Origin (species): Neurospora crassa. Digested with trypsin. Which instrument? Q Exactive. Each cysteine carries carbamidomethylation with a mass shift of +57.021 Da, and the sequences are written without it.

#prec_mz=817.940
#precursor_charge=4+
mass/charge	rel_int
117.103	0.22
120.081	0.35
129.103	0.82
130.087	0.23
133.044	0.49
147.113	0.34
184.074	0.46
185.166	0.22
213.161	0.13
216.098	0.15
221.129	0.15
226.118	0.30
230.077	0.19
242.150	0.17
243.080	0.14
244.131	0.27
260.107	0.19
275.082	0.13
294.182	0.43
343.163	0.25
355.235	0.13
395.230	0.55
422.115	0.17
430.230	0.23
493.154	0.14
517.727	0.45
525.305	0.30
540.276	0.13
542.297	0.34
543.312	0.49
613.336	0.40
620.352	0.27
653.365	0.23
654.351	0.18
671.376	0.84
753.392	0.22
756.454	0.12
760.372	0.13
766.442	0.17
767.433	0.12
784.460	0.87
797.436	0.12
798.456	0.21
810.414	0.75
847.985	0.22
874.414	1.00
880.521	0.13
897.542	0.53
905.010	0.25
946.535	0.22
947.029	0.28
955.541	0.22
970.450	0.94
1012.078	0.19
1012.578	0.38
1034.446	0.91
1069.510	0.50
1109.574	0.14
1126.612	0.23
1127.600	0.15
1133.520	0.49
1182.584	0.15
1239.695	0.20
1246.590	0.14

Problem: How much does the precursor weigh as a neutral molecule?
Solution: Multiplying (m/z − 1.00728) by 4 gives a neutral mass of 3267.731 Da.

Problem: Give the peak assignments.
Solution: 147.113 = y1+ +K | 294.182 = y2+ +F | 395.230 = y3+ +T | 542.297 = y4+ +F | 613.336 = y5+ +A | 760.372 = y6+ +M(+15.99) | 874.414 = y8+ +GG | 1034.446 = y9+ +C | 517.727 = y9++ | 1133.520 = y10+ +V | 1246.590 = y11+ +I | 430.230 = b4+ | 543.312 = b5+ +I | 671.376 = b6+ +Q | 784.460 = b7+ +L | 897.542 = b8+ +I | 1012.578 = b9+ +D | 1126.612 = b10+ +N | 1239.695 = b11+ +L | 620.352 = b11++ | 798.456 = b14++ +LDK | 847.985 = b15++ +V | 905.010 = b16++ +N | 955.541 = b17++ +T | 1012.078 = b18++ +L | 129.103 = y1-H2O+ | 130.087 = y1-NH3+ | 753.392 = y7-CH4SO+ | 810.414 = y8-CH4SO+ | 970.450 = y9-CH4SO+ | 1069.510 = y10-CH4SO+ | 525.305 = b5-H2O+ | 653.365 = b6-H2O+ | 654.351 = b6-NH3+ | 766.442 = b7-H2O+ | 767.433 = b7-NH3+ | 880.521 = b8-NH3+ | 946.535 = b17-H2O++ | 947.029 = b17-NH3++ | 185.166 = internal IV-CO | 213.161 = internal IV | 216.098 = internal NT | 230.077 = internal DN | 242.150 = internal IQ | 244.131 = internal DK | 260.107 = internal VC | 275.082 = internal CGG | 343.163 = internal IDN | 355.235 = internal IQL | 422.115 = internal CGGM(+15.99) | 120.081 = imm(F) | 133.044 = imm(C(cam))

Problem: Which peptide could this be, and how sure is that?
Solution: VSDKIQLIDNLLDKVNTLIVCGGM(+15.99)AFTFK
How sure: 0.99

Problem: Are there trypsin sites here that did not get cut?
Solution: No cut occurred after K4 and K14, so the count is 2.

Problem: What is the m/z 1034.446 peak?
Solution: The ion y9+ gives the peak at m/z 1034.446; it corresponds to the last 9 residues (CGGMAFTFK), charge 1+.

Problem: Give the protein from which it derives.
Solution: Phosphoglycerate kinase (pgk-1, P38667), residues 217 to 245.